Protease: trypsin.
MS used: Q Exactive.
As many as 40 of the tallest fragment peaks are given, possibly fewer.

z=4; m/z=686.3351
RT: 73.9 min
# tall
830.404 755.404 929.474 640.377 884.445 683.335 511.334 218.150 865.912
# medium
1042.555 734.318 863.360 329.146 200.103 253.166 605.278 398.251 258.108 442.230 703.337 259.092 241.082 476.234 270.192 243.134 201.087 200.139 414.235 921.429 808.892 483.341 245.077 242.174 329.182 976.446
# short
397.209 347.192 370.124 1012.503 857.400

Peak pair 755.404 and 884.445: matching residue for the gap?
The distance between the peaks is 129.041, which fits the residue mass of glutamate (E), 129.043.

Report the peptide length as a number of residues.
Peptide length = 22 residues.

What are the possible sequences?
LRQLEDEQNNLREQLEEEEEAK
Confidence: almost certain

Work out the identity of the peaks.
755.404,b6
640.377,b5
884.445,b7
511.334,b4
218.150,y2
865.912,y14²⁺
734.318,y6
863.360,y7
253.166,b2-NH3
605.278,y5
398.251,b3
258.108,int EQ
259.092,int EE
241.082,int EE-H2O
476.234,y4
270.192,b2
243.134,int LE
201.087,int EA
200.139,y2-H2O
921.429,y15-NH3²⁺
808.892,y13²⁺
483.341,a4
245.077,int ED
329.182,y3-H2O
976.446,y8
347.192,y3
1012.503,b8
857.400,y14-NH3²⁺